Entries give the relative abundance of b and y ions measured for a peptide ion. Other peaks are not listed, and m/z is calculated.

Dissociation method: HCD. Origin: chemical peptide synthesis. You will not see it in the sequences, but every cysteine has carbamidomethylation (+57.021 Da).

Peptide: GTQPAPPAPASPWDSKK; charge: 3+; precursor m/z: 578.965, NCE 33
147.113 5 y(1)
159.076 2 b(2)
275.208 1 y(2)
287.135 2 b(3)
362.240 8 y(3)
380.703 11 y(6)(2+)
384.188 2 b(4)
424.219 4 y(7)(2+)
455.225 5 b(5)
459.738 1 y(8)(2+)
477.267 3 y(4)
508.264 18 y(9)(2+)
543.783 1 y(10)(2+)
552.278 2 b(6)
592.309 7 y(11)(2+)
640.835 100 y(12)(2+)
649.330 1 b(7)
663.346 3 y(5)
676.354 3 y(13)(2+)
720.367 5 b(8)
724.880 2 y(14)(2+)
760.399 16 y(6)
847.431 8 y(7)
888.457 1 b(10)
918.468 4 y(8)
1015.521 15 y(9)
1086.558 3 y(10)
1183.611 7 y(11)
1280.663 6 y(12)
1351.700 1 y(13)

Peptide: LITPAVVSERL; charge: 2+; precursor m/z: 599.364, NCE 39
132.102 1 y(1)
227.175 78 b(2)
288.203 15 y(2)
302.177 1 y(5)(2+)
328.223 12 b(3)
417.246 5 y(3)
435.756 21 y(8)(2+)
486.280 3 y(9)(2+)
504.278 35 y(4)
533.816 2 b(10)(2+)
603.346 64 y(5)
702.414 54 y(6)
773.452 55 y(7)
870.504 100 y(8)
971.552 36 y(9)
1066.625 1 b(10)
1084.636 2 y(10)

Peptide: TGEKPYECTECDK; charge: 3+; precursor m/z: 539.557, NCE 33
147.113 26 y(1)
159.076 62 b(2)
262.140 20 y(2)
288.119 12 b(3)
326.634 4 y(5)(2+)
338.669 5 b(6)(2+)
403.190 15 b(7)(2+)
406.649 17 y(6)(2+)
416.214 8 b(4)
422.170 68 y(3)
483.205 5 b(8)(2+)
513.267 5 b(5)
551.213 58 y(4)
601.229 42 y(9)(2+)
652.261 100 y(5)
665.276 40 y(10)(2+)
676.330 47 b(6)
729.797 12 y(11)(2+)
758.308 71 y(12)(2+)
805.373 42 b(7)
812.291 93 y(6)
941.334 28 y(7)
965.403 6 b(8)
1104.397 13 y(8)
1201.450 99 y(9)